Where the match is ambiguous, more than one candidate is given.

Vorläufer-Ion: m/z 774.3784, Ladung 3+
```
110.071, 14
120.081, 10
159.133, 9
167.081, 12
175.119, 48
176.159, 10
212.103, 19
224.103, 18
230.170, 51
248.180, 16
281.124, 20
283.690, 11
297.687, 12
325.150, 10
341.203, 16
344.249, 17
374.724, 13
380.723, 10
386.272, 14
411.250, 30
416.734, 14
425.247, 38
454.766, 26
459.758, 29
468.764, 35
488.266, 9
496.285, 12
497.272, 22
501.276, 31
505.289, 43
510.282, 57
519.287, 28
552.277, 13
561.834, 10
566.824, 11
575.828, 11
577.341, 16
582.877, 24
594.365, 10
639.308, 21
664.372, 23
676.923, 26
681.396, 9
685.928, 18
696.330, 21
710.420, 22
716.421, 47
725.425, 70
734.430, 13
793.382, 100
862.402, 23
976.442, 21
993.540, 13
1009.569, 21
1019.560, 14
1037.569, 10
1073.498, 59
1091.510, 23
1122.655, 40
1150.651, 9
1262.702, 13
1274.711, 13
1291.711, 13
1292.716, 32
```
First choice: (+229.16)-RAHSPASTLPNS(+79.97)PGSTFER
Confidence in the match: very high
Chemical formula: C93[13C]4H155N29[15N]O34P; Calculated mass: 2320.1164 Da; Mass error: -1.3 ppm; Matched intensity: 56%; Bond coverage: 12 of 18; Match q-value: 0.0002; Protein's organism: Homo sapiens; Neutral mass: 2320.113 Da; Order taken from the database: A2-H3, P5-A6, P10-S12, T16-E18
Identified fragments: 793.38 [y7], 1073.50 [y10-H3PO4], 510.28 [b8-H2O++], 230.17 [tag ion], 175.12 [y1], 1122.66 [a9], 425.25 [b6++], 468.76 [b7++], 459.76 [b7-H2O++], 519.29 [b8++], 862.40 [y8-H3PO4], 664.37 [b4-NH3], 696.33 [y6], 976.44 [y9-H3PO4], 639.31 [y5], 1009.57 [a8], 212.10 [int. PN], 341.20 [b4++], 577.34 [b3-NH3], 416.73 [b6-NH3++], 110.07 [immonium H], 386.27 [b1], 1019.56 [b8-H2O], 552.28 [y4], 297.69 [b3++], 566.82 [b9-H2O++], 575.83 [b9++], 594.37 [b3], 380.72 [b5-H2O++], 1037.57 [b8], 120.08 [immonium F], 681.40 [b4], 1150.65 [b9]

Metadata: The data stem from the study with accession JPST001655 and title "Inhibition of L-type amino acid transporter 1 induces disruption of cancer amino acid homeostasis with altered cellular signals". Species of origin: Homo sapiens. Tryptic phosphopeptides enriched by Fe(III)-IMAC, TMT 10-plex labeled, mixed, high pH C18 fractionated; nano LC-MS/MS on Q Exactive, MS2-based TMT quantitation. The sample: material: biliary tract cancer cells; strain: KKU-213; time: 30 min; extract: Fe(III)-IMAC phosphopeptide enrichment. Proteolytic enzyme: trypsin. Measured on Q Exactive.